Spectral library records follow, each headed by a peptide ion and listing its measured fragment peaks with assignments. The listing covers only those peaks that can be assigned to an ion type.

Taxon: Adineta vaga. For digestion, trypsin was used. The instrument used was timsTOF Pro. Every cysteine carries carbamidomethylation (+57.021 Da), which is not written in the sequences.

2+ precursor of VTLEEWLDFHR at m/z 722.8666
296.198 20 b3-H2O
312.179 20 y2
344.186 10 y5++
372.177 17 internal LEE
415.256 6 a4
443.254 8 b4
459.248 61 y3
473.223 19 internal TLEE
492.740 8 y7-H2O++
544.298 8 a5
554.277 8 b5-H2O
557.259 15 y8-H2O++
566.265 10 y8++
566.768 14 y8++ 13C
572.294 18 b5
574.275 74 y4
613.803 10 y9-H2O++
622.808 39 y9++
673.333 38 y10++
687.358 83 y5
713.863 11 parent-H2O++
730.378 10 a6
740.362 14 b6-H2O
758.370 9 b6
873.433 100 y6
984.474 9 y7-H2O
985.463 10 y7-NH3
1002.479 60 y7
1003.483 61 y7 13C
1113.516 9 y8-H2O
1131.522 66 y8
1244.606 35 y9
Est. probability: 0.99

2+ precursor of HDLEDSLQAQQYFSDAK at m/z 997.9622
253.095 53 b2
366.180 20 b3
420.209 76 y4
567.287 37 y5
610.250 100 b5
697.286 31 b6
730.345 25 y6
810.363 22 b7
858.398 18 y7
938.426 69 b8
986.462 29 y8
989.458 51 parent-NH3++
1057.515 21 y9
1137.529 37 b10
1385.664 39 y12
Est. probability: 0.99